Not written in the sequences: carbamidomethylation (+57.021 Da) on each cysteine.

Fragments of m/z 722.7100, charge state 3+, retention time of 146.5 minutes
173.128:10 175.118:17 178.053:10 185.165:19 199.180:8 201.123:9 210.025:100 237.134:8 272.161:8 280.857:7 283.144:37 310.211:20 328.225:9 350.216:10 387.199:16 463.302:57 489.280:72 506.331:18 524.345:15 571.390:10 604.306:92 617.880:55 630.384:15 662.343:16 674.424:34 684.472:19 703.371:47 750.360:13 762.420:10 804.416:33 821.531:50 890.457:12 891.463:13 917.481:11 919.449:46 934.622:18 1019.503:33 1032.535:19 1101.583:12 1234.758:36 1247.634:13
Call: LPVLTIYGDQFDTVDGTGVR
Conf.: probable
Mods: none
Molecular formula: C97H152N24O32
Precursor mass error: +3.6 ppm
Bonds covered: 8 of 19
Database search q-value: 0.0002
From protein: UDP-glucose 4-epimerase (gale-1, Q564Q1)
Position in protein: 221-240
Organism: Caenorhabditis elegans
Measured neutral mass: 2165.108 Da
Order not fixed by the main ion series: L1-V3, L4-T5, I6-F11, G16-V19
Fragment annotation:
* 604.31 = y6
* 489.28 = y5
* 703.37 = y7
* 919.45 = y9
* 804.42 = y8
* 310.21 = b3
* 506.33 = b5-H2O
* 175.12 = y1
* 524.35 = b5
* 328.23 = int. LTI

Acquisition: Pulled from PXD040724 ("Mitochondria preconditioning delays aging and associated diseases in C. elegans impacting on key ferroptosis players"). Derived from Caenorhabditis elegans. Conditions of this sample: material: whole worms; extract: tryptic digest of worm lysate. The sample was digested using trypsin. Mass spectrometer: Q Exactive.